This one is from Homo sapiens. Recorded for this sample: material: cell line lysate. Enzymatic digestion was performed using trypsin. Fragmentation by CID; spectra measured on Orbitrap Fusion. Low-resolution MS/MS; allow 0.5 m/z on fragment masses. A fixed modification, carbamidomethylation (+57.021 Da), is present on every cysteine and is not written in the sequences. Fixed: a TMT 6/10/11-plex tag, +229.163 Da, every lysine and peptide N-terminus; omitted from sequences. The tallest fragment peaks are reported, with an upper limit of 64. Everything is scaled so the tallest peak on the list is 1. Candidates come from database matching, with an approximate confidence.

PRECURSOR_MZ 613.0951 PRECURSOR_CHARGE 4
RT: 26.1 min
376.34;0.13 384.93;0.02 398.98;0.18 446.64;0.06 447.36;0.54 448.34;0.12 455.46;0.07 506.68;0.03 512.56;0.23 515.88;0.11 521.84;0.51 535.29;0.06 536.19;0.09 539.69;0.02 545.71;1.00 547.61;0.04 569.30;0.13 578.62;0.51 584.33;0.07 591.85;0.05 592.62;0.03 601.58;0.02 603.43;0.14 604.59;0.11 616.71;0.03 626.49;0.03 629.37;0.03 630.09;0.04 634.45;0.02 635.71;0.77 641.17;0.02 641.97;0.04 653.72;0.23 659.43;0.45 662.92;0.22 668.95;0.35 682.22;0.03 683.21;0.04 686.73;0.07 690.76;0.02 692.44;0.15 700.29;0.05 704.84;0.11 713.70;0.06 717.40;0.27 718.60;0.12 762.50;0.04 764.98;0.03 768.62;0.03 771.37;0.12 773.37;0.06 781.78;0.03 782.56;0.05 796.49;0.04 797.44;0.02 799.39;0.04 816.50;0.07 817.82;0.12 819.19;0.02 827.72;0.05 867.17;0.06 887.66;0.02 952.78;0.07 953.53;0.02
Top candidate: INMAHLCIVGSHAVNGVAK
ID confidence: 99%
Precursor mass error: +0.6 ppm
Source protein: Glycogen phosphorylase, liver form (PYGL, P06737)
Taxon: Homo sapiens
Precursor neutral mass: 2448.351 Da
Residues whose order the peaks leave open: I1-A4, C7-I8, V9-H12
Annotated peaks: 376.34 y1, 398.98 b5^2, 447.36 y2, 448.34 y2 isotope, 521.84 b12^3, 545.71 b13^3, 578.62 b14^3, 603.43 y4, 634.45 y11^2, 635.71 b16^3, 659.43 b4, 692.44 b18^3, 717.40 y5, 718.60 y5 isotope, 771.37 y13^2, 796.49 b5, 797.44 b5 isotope, 816.50 y6, 817.82 b13^2